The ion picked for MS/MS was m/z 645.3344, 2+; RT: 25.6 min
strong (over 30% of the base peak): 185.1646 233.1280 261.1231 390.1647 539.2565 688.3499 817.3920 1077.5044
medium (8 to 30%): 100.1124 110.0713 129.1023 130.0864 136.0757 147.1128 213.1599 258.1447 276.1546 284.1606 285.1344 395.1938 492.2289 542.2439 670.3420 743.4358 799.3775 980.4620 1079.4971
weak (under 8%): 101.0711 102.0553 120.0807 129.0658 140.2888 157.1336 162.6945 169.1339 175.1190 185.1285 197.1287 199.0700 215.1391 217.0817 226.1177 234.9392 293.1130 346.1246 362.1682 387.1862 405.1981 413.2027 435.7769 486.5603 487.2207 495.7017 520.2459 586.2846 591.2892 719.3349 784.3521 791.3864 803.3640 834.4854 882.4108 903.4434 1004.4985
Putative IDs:
- IVPYEPVSEEK, firm
Modifications: none
Elemental formula: C59H92N12O20
Calculated mass: 1288.6551 Da
Precursor error: -0.6 ppm
Bond coverage: 9 of 10
Protein match: Spartin (SPART, A0A8C0S5V0)
Species: Canis lupus
Neutral mass: 1288.654 Da
Residues the ladder does not order: I1-V2
Assignments:
102.0553 → imm E
129.1023 → y1-H2O
130.0864 → y1-NH3
136.0757 → imm Y
147.1128 → y1
169.1339 → int VP-CO
185.1646 → a2
197.1287 → int VP
199.0700 → int SE-H2O
213.1599 → b2
217.0817 → int SE
233.1280 → int PY-CO
258.1447 → y2-H2O
261.1231 → int PY
276.1546 → y2
284.1606 → int PVS
293.1130 → int YE
346.1246 → int SEE
387.1862 → y3-H2O
390.1647 → int PYE
405.1981 → y3
413.2027 → int EPVS
487.2207 → int PYEP
492.2289 → y4
539.2565 → y9++
542.2439 → int PVSEE
586.2846 → int PYEPV
591.2892 → y5
670.3420 → y6-H2O
688.3499 → y6
799.3775 → y7-H2O
817.3920 → y7
980.4620 → y8
1077.5044 → y9

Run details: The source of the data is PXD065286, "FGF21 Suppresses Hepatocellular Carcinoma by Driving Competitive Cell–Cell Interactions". The specimen is from Canis lupus familiaris. Recorded for this sample: strain: MDCK; material: cells; genotype: FLAG-tagged ASK1 stable expression with tetracycline-inducible Scrib shRNA; extract: biotin switch, anti-FLAG immunoprecipitation of ASK1, trypsin digest. The peptides come from proteins digested with trypsin. The data come from Q Exactive.